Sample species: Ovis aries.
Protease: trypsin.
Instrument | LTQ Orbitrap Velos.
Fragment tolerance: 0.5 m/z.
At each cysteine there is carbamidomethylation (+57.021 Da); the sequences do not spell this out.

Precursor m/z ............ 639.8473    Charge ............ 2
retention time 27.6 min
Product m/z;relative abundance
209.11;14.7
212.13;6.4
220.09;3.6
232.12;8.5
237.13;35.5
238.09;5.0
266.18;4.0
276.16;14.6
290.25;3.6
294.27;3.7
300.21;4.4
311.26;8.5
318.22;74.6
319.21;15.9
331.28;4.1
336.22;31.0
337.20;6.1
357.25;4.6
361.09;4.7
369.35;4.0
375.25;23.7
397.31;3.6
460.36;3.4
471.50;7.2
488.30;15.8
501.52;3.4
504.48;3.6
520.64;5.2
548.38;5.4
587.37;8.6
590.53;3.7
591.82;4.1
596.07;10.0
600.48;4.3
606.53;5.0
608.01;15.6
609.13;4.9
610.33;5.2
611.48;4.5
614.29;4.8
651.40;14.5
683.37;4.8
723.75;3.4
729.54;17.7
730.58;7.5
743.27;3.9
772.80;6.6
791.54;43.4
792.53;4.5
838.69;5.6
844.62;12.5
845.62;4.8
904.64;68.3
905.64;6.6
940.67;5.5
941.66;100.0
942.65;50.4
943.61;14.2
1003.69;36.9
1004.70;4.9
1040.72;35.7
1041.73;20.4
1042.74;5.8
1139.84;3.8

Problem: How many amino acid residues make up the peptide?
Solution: The peptide is 11 residues long.

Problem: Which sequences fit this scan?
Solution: M(+15.99)KVLYPAVEGR [0.99]

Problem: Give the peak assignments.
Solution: y2 at 232.12, y3 at 361.09, y5²⁺ at 266.18, y7 at 791.54, y8 at 904.64, y9 at 1003.69, b2 at 276.16, b3 at 375.25, b4 at 488.30, b5 at 651.40, y6-H2O at 610.33, b3-H2O at 357.25, y7 M+1 at 792.53, y8 M+1 at 905.64, y9 M+1 at 1004.70